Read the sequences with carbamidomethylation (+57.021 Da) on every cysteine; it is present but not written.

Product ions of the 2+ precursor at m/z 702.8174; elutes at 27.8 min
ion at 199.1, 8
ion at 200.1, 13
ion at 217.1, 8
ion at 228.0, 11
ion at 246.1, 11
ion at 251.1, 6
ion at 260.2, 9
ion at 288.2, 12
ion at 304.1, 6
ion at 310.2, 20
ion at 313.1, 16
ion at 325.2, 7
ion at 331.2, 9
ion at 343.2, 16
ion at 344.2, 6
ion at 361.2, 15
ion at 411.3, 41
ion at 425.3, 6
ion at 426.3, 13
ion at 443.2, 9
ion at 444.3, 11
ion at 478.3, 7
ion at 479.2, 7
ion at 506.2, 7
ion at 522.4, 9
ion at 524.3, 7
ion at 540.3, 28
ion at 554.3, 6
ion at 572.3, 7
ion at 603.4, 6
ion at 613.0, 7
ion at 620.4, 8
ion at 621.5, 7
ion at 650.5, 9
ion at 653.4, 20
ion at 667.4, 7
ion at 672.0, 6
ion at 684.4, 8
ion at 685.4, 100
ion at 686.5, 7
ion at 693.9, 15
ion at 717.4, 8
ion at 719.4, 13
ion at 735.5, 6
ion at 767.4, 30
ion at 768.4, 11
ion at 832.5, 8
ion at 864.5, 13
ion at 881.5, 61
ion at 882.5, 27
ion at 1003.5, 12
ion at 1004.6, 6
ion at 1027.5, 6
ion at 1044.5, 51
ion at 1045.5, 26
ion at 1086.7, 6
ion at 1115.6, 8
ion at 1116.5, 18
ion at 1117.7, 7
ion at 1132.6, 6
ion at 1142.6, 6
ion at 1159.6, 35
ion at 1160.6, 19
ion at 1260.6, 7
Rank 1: SGTDYNNLETYK 99%
Mods: none | Chemical formula: C60H89N15O24 | Share of listed intensity explained: 53% | Backbone bonds with an ion: 9 of 11 | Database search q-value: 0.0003 | Order not shown by the fragments: S1-G2, Y11-K12
Fragment assignments: 310.2 y2, 411.3 y3, 540.3 y4, 653.4 y5, 767.4 y6, 881.5 y7, 1044.5 y8, 1159.6 y9, 1260.6 y10, 246.1 b3, 361.2 b4, 524.3 b5, 864.5 y7-NH3, 1027.5 y8-NH3, 1142.6 y9-NH3, 650.5 y11-H2O 2+, 228.0 b3-H2O, 343.2 b4-H2O, 506.2 b5-H2O, 693.9 prec-H2O 2+, 768.4 y6 iso1, 882.5 y7 iso1, 1045.5 y8 iso1, 1160.6 y9 iso1

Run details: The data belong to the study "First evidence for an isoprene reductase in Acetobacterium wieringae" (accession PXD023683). Experimental condition: organism: enrichment culture (Acetobacterium wieringae and Comamonas sp.); material: cells; medium: H2/bicarbonate minimal medium; treatment: isoprene; time: 10 days. Enzymatic digestion was performed using trypsin. Instrument used: Orbitrap Fusion Lumos. Fragmentation used: HCD. The fragment scans are low resolution (about ±0.5 m/z).